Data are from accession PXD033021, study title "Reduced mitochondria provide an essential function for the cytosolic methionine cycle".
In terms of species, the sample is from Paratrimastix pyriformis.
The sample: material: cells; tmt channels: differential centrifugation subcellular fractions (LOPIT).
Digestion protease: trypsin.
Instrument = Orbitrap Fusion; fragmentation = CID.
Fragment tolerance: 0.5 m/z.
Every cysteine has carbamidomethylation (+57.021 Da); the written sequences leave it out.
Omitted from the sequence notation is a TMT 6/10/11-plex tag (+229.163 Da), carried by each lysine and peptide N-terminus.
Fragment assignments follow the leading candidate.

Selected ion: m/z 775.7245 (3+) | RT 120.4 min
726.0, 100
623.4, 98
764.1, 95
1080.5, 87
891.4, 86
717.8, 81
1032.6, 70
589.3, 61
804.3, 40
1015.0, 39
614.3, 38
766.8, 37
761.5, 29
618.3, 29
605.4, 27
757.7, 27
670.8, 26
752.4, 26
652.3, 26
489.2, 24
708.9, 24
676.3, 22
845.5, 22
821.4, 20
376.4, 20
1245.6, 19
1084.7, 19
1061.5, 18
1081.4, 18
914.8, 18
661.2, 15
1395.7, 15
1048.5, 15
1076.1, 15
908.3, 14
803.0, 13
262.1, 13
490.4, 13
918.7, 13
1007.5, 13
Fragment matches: y2 +SR = 262.1, y4 +NI = 489.2, y5 +E = 618.3, y6 +W = 804.3, y7 +S = 891.4, y9 +GL = 1061.5, y11 +PS = 1245.6, y11++ = 623.4, b3 +YVI = 605.4, b5 +SE = 821.4, b8 +SGD = 1080.5, b9++ +P = 589.3, b11++ +SG = 661.2, b12++ +L = 717.8, b13++ +S = 761.5, b15++ +WE = 918.7, b17++ +NI = 1032.6, b18++ +S = 1076.1, y11-H2O++ = 614.3, b11-H2O++ = 652.3, b12-H2O++ = 708.9, b13-H2O++ = 752.4, b14-H2O++ = 845.5, b6 or y17-H2O++ = 908.3, b8 isotope = 1081.4
Peptide: YVISESGDPSGLSWENISR, near certain
Elemental formula: C99[13C]4H158N25[15N]O35
Monoisotopic mass: 2324.1487 Da
Source protein: CBM20 domain-containing protein (PAPYR_6233, A0ABQ8UMY8)
Precursor neutral mass: 2324.152 Da